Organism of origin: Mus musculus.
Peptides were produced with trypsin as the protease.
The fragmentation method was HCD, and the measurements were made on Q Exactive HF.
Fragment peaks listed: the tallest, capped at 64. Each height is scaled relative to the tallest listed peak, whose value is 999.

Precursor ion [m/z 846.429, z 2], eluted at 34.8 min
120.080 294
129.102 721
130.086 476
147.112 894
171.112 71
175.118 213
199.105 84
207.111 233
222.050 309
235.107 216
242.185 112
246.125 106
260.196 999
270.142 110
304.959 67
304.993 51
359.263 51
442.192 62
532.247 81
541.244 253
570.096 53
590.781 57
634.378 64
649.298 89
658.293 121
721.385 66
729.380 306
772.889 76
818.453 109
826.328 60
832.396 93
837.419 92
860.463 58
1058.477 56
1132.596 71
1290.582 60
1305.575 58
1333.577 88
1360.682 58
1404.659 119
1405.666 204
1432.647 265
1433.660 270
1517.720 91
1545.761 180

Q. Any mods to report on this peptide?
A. None to report.

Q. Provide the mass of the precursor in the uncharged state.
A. Applying (m/z − 1.00728) × 2 yields 1690.843 Da.

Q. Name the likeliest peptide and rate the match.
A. {"FSPTQDRPESSTVLK": "confident"}

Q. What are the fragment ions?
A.
y2 260.20
y1 147.11
y1-18 129.10
y1-17 130.09
y13(2+) 729.38
Imm-F 120.08
b13 M+1 1433.66
b13 1432.65
a2 207.11
b2 235.11
a13 M+1 1405.67
b14 1545.76
b6-18 658.29
a13 1404.66
y2-18 242.19
b7 832.40
prec-18(2+) 837.42
b12 1333.58
int PT 199.11
y14(2+) 772.89
int PT-28 171.11
y6 634.38
int PTQD 442.19
y12 1360.68
y8 860.46
b9 1058.48
y3 359.26

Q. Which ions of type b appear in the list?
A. b2, b7, b9, b12, b13 and b14.

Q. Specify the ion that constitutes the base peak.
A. m/z 260.196 is y2: the last 2 residues (LK), charge 1+.

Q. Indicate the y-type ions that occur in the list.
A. y1, y2, y3, y6, y8, y12, y13 and y14.

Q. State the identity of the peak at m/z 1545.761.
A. Ion b14 is the peak at m/z 1545.761: the first 14 residues (FSPTQDRPESSTVL), charge 1+.